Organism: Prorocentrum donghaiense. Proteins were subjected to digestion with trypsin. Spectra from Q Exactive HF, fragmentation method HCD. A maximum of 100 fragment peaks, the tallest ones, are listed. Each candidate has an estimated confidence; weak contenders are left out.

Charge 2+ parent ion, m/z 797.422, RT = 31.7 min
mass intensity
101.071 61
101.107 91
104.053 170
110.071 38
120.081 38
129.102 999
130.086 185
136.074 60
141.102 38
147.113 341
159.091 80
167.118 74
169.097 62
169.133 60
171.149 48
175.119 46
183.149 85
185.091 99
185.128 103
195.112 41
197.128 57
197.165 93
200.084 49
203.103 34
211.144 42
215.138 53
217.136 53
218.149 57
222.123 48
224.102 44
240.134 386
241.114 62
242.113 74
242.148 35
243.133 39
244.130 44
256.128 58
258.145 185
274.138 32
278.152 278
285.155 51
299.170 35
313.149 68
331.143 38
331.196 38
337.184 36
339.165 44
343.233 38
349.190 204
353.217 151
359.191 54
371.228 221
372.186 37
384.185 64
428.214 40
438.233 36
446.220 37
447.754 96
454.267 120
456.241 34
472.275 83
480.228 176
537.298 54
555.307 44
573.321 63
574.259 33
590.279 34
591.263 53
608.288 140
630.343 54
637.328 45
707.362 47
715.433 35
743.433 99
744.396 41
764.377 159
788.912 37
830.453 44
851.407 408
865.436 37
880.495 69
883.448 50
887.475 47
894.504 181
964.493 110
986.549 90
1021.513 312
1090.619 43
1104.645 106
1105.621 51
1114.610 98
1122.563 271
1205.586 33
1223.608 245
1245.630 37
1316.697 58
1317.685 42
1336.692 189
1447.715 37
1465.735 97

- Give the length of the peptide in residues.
  Number of residues: 15.

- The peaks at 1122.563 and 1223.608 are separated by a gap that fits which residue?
  The gap is 101.045, which matches threonine (T), residue mass 101.048.

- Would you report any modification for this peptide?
  Modifications to report: none.

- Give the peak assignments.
  147.113 is y1 +K | 278.152 is y2 +M | 349.190 is y3 +A | 1122.563 is y11 | 1223.608 is y12 +T | 1336.692 is y13 +L | 1465.735 is y14 +E | 258.145 is b2 +KE | 371.228 is b3 +L | 472.275 is b4 +T | 1447.715 is b14 | 129.102 is y1-H2O | 130.086 is y1-NH3 | 240.134 is b2-H2O | 241.114 is b2-NH3 | 353.217 is b3-H2O | 454.267 is b4-H2O | 101.107 is a1 | 343.233 is a3 | 788.912 is precursor-NH3++ | 244.130 is int SGV | 285.155 is int GVQ | 372.186 is int SGVQ | 101.071 is imm(Q) | 104.053 is imm(M)

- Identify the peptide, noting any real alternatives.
  KELTMGISGVQTAMK (99%)

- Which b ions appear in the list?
  b2, b3, b4 and b14.

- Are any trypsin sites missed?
  1 found, after K1.

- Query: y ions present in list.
  y1, y2, y3, y11, y12, y13 and y14.